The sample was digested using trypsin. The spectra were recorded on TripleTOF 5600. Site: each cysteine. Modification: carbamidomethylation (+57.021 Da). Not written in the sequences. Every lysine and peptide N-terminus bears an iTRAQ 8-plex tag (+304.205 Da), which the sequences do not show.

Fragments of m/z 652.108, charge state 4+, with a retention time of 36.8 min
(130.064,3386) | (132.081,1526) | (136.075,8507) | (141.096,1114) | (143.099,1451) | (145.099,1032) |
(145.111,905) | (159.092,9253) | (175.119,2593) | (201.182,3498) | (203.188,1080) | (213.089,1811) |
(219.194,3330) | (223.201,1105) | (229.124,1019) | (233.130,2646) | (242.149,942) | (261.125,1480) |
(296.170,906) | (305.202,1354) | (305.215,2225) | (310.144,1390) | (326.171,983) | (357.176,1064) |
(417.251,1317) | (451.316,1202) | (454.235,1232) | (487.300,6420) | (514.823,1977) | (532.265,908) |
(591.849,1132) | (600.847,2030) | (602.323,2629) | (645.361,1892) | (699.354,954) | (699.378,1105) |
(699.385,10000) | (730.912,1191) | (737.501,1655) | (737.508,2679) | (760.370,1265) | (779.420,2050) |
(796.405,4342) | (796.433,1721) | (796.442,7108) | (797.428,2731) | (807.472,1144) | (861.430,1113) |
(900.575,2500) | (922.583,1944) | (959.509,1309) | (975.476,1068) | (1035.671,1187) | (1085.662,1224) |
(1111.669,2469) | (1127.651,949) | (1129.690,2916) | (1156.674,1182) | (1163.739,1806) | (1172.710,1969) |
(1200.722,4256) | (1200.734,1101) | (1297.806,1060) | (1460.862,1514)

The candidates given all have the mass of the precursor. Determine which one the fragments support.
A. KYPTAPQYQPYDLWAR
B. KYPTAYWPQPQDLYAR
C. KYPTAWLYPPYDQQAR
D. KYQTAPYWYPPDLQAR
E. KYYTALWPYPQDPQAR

KYQTAPYWYPPDLQAR, labeled D. Matched fragment ions of the b and y series: 3 for A, 3 for B, 3 for C, 13 for D and 3 for E.

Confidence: 0.99
Matched peaks:
| m/z | ion |
|---|---|
| 136.075 | Y immonium |
| 159.092 | W immonium |
| 175.119 | y1 |
| 305.215 | tag ion |
| 326.171 | int. PDL |
| 357.176 | int. DLQ |
| 487.300 | y4 |
| 514.823 | b3++ |
| 591.849 | b5-H2O++ |
| 602.323 | y5 |
| 699.378 | y6 |
| 730.912 | b7++ |
| 737.508 | b1 |
| 796.433 | y7 |
| 900.575 | b2 |
| 959.509 | y8 |
| 1111.669 | b4-H2O |
| 1129.690 | b4 |
| 1200.722 | b5 |
| 1460.862 | b7 |